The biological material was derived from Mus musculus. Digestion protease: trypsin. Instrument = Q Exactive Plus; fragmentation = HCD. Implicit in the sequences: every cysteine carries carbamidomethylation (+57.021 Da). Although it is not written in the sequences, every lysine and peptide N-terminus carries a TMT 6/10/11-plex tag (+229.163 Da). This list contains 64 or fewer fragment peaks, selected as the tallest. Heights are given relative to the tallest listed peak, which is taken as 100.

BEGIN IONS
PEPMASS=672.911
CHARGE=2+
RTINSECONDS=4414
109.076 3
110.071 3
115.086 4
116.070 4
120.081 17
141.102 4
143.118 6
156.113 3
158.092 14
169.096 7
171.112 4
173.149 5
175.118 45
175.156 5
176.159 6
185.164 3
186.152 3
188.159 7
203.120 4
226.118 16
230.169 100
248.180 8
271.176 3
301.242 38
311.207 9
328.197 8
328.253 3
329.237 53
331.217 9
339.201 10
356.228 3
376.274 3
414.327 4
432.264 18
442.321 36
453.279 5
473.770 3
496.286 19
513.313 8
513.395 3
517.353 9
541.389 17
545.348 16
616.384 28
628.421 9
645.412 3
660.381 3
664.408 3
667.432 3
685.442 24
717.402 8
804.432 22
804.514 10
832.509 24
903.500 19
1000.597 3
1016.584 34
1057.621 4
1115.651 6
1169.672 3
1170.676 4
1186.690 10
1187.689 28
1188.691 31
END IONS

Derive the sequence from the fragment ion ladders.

From precursor m/z 672.911 and charge 2+, the neutral mass comes to 1343.807 Da.

y series read C-terminus first; origin at water plus a proton (19.018):
y1 175.118: +156.100 = R
y(n) 513.313: +338.195 = an unassigned stretch
y(n) 660.381: +147.068 = F
y(n) 717.402: +57.021 = G
y(n) 804.432: +87.030 = S
y(n) 903.500: +99.068 = V
y(n) 1016.584: +113.084 = L/I
Remainder from the last y ion to MH+: 328.23 = V with the terminal +229.16

b ladder from the N-terminus, baseline proton = 1.007:
b1 329.237: +328.230 = V with the terminal +229.16
b2 442.321: +113.084 = L/I
b3 541.389: +99.068 = V
b4 628.421: +87.032 = S
b5 685.442: +57.021 = G
b6 832.509: +147.067 = F
b8 1000.597: +168.088 = a gap consistent with A + P
b9 1057.621: +57.024 = G
Gap between the last b ion and the whole peptide (MH+, less water): 269.18 = a gap consistent with L/I + R

Between the cleavages of b 1057.621 and y 175.118, by the precursor mass: 113.08 = L/I

Reading, N- to C-terminus: VLVSGF[gap 168.088]GLR (unresolved stretches are given as masses). Each L may be isoleucine.

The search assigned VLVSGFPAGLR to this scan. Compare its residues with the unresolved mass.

168.088 = PA (calculated 168.090)
Peptide mass: 1343.813 Da (calculated).

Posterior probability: 0.99
Matched peaks: imm. F (120.081), PA-28 internal (141.102), GL-28 internal (143.118), y1-17 (158.092), PA internal (169.096), GL internal (171.112), y1 (175.118), PAG internal (226.118), whole tag (230.169), y2-17 (271.176), a1 (301.242), y3-17 (328.197), b1 (329.237), PAGL internal (339.201), a2 (414.327), b2 (442.321), y5-17 (496.286), y5 (513.313), a3 (513.395), b3 (541.389), b4 (628.421), y6 (660.381), b5-18 (667.432), b5 (685.442), y7 (717.402), y8 (804.432), a6 (804.514), b6 (832.509), y9 (903.500), b8 (1000.597), y10 (1016.584), b9 (1057.621)